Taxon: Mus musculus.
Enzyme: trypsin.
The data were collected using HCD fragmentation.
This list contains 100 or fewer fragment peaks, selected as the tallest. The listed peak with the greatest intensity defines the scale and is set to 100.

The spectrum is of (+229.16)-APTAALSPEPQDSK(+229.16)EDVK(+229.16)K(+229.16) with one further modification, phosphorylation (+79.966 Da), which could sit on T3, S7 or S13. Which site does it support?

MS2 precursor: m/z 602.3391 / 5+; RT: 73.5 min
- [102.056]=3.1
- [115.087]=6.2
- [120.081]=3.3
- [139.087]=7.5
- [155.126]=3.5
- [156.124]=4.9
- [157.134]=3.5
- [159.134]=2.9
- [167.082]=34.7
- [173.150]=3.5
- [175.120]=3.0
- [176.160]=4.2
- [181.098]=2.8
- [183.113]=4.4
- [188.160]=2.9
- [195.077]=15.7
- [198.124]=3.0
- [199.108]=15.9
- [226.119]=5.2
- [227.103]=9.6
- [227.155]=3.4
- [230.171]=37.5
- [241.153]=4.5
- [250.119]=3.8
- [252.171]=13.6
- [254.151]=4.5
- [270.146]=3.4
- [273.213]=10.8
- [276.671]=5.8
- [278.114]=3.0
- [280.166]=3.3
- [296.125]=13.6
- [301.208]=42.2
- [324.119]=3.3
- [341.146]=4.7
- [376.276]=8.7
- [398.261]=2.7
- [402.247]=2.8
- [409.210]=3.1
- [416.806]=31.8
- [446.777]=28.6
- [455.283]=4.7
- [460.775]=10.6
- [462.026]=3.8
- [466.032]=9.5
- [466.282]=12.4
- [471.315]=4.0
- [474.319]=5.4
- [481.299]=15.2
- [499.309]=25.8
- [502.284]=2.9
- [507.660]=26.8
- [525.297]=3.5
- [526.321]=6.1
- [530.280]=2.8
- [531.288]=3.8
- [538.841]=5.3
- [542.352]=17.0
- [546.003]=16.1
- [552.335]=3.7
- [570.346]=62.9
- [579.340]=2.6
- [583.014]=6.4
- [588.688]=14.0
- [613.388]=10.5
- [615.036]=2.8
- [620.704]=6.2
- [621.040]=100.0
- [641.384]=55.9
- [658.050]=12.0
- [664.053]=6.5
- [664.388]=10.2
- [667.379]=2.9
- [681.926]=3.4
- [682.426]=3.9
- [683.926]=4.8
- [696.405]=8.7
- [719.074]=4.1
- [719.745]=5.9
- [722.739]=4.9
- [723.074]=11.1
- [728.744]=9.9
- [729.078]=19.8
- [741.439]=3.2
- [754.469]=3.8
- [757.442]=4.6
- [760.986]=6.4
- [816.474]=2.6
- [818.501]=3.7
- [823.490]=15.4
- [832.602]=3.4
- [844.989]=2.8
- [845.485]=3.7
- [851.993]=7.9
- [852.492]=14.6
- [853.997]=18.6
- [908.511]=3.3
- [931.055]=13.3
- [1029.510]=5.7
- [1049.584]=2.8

b3 at 499.309, b4 at 570.346 and b5 at 641.384 can be explained by S7 but not by T3. Compatible with y7+++ at 507.660, y8+++ at 546.003 and y10+++ at 621.040: S7. Not compatible: S13. (+229.16)-APTAALS(+79.97)PEPQDSK(+229.16)EDVK(+229.16)K(+229.16), with S7 as the site.

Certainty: 99%
Fragment assignments: 376.276 y1, 832.602 y3, 416.806 y3++, 474.319 y4++, 538.841 y5++, 760.986 y7++, 507.660 y7+++, 818.501 y8++, 546.003 y8+++, 588.688 y9+++, 931.055 y10++, 621.040 y10+++, 664.053 y11+++, 696.405 y12+++, 301.208 b1, 398.261 b2, 499.309 b3, 570.346 b4, 641.384 b5, 754.469 b6, 481.299 b3-H2O, 552.335 b4-H2O, 823.490 b7-H3PO4, 1049.584 b9-H3PO4, 273.213 a1, 471.315 a3, 542.352 a4, 613.388 a5, 181.098 int. PT-H2O, 198.124 int. PQ-CO, 199.108 int. PT, 226.119 int. PQ, 227.103 int. PE, 270.146 int. PTA, 341.146 int. PQD, 102.056 E immonium, 230.171 whole tag, 664.388 y11+++ isotope